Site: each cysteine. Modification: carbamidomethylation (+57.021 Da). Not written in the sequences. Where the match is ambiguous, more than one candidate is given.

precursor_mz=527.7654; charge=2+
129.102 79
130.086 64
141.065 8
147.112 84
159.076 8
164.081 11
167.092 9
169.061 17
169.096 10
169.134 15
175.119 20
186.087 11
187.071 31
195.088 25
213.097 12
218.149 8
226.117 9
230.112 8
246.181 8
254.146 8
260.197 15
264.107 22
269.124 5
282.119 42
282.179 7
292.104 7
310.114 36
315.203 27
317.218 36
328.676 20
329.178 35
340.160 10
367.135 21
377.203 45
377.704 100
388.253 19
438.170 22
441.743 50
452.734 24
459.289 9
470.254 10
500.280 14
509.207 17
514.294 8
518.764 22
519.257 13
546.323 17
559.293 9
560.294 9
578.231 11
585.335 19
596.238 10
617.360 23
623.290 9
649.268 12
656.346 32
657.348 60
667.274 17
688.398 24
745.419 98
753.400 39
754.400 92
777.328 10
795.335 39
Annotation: 147.112 y1; 260.197 y2; 317.218 y3; 388.253 y4; 459.289 y5; 546.323 y6; 617.360 y7; 688.398 y8; 745.419 y9; 441.743 y10++; 470.254 y11++; 310.114 b3; 367.135 b4; 438.170 b5; 509.207 b6; 596.238 b7; 667.274 b8; 795.335 b10; 129.102 y1-H2O; 130.086 y1-NH3; 292.104 b3-H2O; 578.231 b7-H2O; 649.268 b8-H2O; 777.328 b10-H2O; 282.119 a3; 518.764 p-H2O++; 519.257 p-NH3++; 141.065 AS-H2O internal; 159.076 AS internal; 167.092 GH-CO internal; 195.088 GH internal; 230.112 AAS internal
Leading candidate: N[Deamidated]GHGAASAAGLK
Reliability: 0.99
Formula: C43H71N15O16 | Theoretical neutral mass: 1053.5203 Da | Cleavages seen: 11 of 11 | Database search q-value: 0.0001

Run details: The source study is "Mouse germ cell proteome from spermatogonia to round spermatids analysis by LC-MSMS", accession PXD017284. The sample is from Mus musculus. Sample conditions: material: male germ cells; time: round spermatids; fraction: fraction 1. The enzyme used for digestion was trypsin. Instrument: Q Exactive HF (fragmentation by HCD).